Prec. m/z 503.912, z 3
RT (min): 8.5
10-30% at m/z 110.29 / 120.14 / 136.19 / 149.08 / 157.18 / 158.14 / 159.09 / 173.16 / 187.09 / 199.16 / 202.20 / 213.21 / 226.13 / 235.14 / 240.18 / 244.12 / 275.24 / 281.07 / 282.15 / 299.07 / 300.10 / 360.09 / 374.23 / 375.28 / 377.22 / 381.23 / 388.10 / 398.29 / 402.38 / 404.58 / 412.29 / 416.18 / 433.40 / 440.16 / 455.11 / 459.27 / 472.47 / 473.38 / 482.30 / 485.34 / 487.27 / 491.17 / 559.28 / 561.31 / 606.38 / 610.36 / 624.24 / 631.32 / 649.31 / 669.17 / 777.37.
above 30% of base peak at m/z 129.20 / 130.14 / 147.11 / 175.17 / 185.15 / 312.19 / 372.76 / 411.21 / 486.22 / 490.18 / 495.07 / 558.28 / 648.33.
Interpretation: SNPHSTEAQFVHR
Confidence: high
Lower-ranked matches: -
Modifications: none
Chemical formula: C64H96N22O21
Calculated mass: 1508.7120 Da
Protein's organism: Escherichia coli
Residues whose order the peaks leave open: S1-P3, H4-T6, A8-Q9
Fragment matches:
- y1, 175.17
- y2, 312.19
- y3, 411.21
- y4, 558.28
- y10^2+, 606.38
- b3, 299.07
- b6, 624.24
- b7^2+, 377.22
- b3-H2O, 281.07
- immonium F, 120.14
- y4 13C, 559.28

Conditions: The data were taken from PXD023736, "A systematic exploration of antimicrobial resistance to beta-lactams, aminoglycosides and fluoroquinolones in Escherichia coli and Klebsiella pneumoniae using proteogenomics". Sampled organism(s): Escherichia coli. The sample: material: cell pellet; medium: Mueller-Hinton II broth; time: overnight culture. Digestion protease: trypsin. The peptide ions were fragmented by HCD; the mass spectrometer was Orbitrap Fusion Lumos. Expect fragment mass errors of up to 0.5 m/z.